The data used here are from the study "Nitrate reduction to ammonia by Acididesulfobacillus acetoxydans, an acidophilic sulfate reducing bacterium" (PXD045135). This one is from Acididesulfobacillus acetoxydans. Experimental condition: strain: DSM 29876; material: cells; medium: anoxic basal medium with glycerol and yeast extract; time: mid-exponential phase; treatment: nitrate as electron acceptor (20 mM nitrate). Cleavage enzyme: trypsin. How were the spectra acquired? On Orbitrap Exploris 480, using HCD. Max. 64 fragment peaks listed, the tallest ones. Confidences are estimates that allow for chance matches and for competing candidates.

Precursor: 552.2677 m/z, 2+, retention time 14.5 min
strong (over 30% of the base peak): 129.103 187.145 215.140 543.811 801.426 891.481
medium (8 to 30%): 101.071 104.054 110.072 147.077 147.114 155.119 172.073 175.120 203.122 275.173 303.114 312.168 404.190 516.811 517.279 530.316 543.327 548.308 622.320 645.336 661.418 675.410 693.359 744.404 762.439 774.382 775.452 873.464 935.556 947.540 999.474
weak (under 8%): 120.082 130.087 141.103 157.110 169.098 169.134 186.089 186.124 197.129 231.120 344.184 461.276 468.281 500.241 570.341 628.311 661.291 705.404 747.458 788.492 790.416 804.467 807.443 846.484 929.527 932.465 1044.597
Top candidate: NGMGVQLGGDR
Probability: 0.99
Not ruled out: none found
Molecular formula: C43H74N16O16S; Monoisotopic mass: 1102.5189 Da; Precursor mass error: +1.7 ppm; Explained intensity: 22%; Bond coverage: 7 of 10; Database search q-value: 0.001; From protein: Small, acid-soluble spore proteins, alpha/beta type (DEACI_4024, A0A8S0X1K5); Organism: Acididesulfobacillus acetoxydans
Fragment ions: y(8) 801.426, y(6) 645.336, y(1) 175.120, b(2) 172.073, y(4) 404.190, y(5) 517.279, y(7) 744.404, Imm-M 104.054, b(3) 303.114, Imm-Q 101.071, y(9) 932.465, y(6)-17 628.311, y(1)-18 157.110